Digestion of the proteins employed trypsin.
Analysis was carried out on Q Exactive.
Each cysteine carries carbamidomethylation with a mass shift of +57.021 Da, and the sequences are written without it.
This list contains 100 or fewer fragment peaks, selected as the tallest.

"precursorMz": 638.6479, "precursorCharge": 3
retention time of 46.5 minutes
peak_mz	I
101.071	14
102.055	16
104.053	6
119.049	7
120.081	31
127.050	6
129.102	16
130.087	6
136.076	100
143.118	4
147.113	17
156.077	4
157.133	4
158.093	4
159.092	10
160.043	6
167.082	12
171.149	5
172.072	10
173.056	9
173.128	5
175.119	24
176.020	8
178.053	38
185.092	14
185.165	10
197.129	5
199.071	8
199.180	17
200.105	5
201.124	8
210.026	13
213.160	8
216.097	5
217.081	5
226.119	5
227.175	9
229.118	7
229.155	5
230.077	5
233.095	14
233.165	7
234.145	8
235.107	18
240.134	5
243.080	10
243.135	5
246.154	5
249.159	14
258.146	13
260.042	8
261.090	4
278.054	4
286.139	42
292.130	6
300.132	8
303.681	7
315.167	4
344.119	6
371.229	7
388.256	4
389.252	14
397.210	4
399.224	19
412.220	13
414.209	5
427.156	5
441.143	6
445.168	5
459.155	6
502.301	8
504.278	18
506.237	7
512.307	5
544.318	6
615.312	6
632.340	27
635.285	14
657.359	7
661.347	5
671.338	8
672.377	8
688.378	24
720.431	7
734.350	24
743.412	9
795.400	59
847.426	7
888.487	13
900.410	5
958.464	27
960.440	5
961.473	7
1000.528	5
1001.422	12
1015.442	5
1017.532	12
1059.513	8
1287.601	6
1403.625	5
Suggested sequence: GDILIDGGNTYYQDTIR
ID confidence: 0.99
Alternatives: n/a
Mods: none; Elemental formula: C83H128N22O30; Mass error: +2.7 ppm; Matched intensity: 37%; Bond coverage: 12 of 16; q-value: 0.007
Ions assigned: 101.071: immonium Q | 136.076: immonium Y | 158.093: y(1)-NH3 | 173.056: b(2) | 175.119: y(1) | 230.077: int DGG | 258.146: a(3) | 286.139: b(3) | 344.119: int DGGN | 371.229: a(4) | 389.252: y(3) | 399.224: b(4) | 504.278: y(4) | 512.307: b(5) | 615.312: y(5)-NH3 | 632.340: y(5) | 795.400: y(6) | 958.464: y(7) | 1059.513: y(8) | 1287.601: y(11)